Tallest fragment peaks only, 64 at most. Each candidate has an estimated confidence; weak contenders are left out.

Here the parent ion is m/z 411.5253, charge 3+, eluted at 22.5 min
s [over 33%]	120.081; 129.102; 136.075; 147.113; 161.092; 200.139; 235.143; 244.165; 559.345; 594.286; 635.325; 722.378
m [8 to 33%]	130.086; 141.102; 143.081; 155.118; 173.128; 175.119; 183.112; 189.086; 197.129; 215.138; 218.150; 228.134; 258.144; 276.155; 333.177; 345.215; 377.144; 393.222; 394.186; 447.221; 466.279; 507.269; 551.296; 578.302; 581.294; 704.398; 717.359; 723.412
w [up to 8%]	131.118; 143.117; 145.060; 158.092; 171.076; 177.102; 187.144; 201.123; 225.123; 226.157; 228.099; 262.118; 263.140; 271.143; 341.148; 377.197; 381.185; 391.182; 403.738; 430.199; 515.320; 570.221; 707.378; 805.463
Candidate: KGFNTM[Oxidation]FDEK (fairly confident, 90%)
Modified residues: oxidation on M6
Formula: C54H81N13O18S
Calculated mass: 1231.5543 Da
Precursor error: -0.2 ppm
Intensity explained: 15%
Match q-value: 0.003
Assigned peaks:
m/z 120.081: immonium F
m/z 129.102: y1-H2O
m/z 130.086: y1-NH3
m/z 147.113: y1
m/z 158.092: b3-H2O(2+)
m/z 258.144: y2-H2O
m/z 276.155: y2
m/z 391.182: y3

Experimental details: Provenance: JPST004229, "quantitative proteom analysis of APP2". Sample: Arabidopsis thaliana. Cleaved with trypsin. Note that the data were acquired on Orbitrap Exploris 480 with HCD fragmentation.